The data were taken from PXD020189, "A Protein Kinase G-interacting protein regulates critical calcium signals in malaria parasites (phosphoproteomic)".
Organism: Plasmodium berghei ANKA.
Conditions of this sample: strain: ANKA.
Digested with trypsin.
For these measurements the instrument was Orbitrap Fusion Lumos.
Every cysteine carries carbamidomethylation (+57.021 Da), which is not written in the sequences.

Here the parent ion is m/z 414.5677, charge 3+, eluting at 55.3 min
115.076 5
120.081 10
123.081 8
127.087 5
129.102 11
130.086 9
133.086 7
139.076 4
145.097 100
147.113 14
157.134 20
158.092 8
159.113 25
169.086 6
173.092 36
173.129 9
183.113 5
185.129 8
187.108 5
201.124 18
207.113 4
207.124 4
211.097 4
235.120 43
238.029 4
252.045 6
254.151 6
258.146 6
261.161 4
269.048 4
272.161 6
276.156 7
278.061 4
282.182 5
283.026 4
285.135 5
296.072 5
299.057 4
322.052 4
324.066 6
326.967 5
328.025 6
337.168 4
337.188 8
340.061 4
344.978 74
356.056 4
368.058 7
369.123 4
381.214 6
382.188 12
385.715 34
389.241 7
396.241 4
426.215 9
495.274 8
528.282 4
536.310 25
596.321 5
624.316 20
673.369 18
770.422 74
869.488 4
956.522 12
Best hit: TALSVPHFLEK, probability 99%
Modifications: none
Precursor mass error: -0.2 ppm
Share of listed intensity explained: 71%
Bonds covered: 9 of 10
Source protein: Karyopherin beta, putative (PBANKA_1238800, A0A509ANR0)
Protein positions: 321-331
Organism: Plasmodium berghei
Observed mass: 1240.681 Da
Residues whose order the peaks leave open: T1-A2
Fragment ions:
* 120.081 = immonium F
* 129.102 = y1-H2O+
* 130.086 = y1-NH3+
* 145.097 = a2+
* 147.113 = y1+
* 157.134 = internal-AL-CO
* 159.113 = internal-SV-CO
* 173.092 = b2+
* 173.129 = internal-LS-CO
* 183.113 = internal-LS-H2O
* 185.129 = internal-AL
* 187.108 = internal-SV
* 201.124 = internal-LS
* 207.124 = internal-PH-CO
* 235.120 = internal-PH
* 254.151 = internal-ALS-H2O
* 258.146 = y2-H2O+
* 261.161 = internal-FL
* 272.161 = internal-ALS
* 276.156 = y2+
* 285.135 = internal-HF
* 337.188 = y5++
* 382.188 = internal-PHF
* 385.715 = y6++
* 389.241 = y3+
* 495.274 = internal-PHFL
* 536.310 = y4+
* 624.316 = internal-PHFLE
* 673.369 = y5+
* 770.422 = y6+
* 869.488 = y7+
* 956.522 = y8+